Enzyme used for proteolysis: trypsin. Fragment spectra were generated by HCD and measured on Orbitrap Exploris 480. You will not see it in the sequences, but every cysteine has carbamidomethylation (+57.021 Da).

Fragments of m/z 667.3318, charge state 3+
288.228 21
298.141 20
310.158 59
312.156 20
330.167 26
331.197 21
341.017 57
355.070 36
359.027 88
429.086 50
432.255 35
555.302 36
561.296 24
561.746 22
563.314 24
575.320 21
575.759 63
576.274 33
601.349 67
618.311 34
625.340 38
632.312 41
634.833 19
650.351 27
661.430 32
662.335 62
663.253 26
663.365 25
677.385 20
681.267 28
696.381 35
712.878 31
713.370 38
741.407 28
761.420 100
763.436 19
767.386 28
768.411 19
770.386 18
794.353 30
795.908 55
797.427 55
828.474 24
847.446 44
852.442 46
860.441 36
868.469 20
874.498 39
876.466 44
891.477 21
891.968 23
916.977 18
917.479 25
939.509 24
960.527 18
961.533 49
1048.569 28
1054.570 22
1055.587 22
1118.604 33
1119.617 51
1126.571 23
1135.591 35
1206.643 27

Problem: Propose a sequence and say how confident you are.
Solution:
  TFGCGSAIASSSLVTEWVK | confident, 99%

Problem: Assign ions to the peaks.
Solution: 432.26 = y3 | 561.30 = y4 | 663.25 = b7-H2O | 681.27 = b7 | 761.42 = y6 | 794.35 = b8 | 874.50 = y7 | 961.53 = y8 | 1048.57 = y9 | 1135.59 = y10 | 1206.64 = y11

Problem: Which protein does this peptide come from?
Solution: Iron-sulfur cluster assembly scaffold protein IscU (BHS09_25105, A0AAE6G2W2), residues 60 to 78 (shared; other genes: 1).

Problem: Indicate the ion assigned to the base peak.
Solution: m/z 761.420 represents y6, namely the last 6 residues (VTEWVK), charge 1+.

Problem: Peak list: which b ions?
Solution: b7 and b8.

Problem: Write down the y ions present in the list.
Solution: y3, y4, y6, y7, y8, y9, y10 and y11.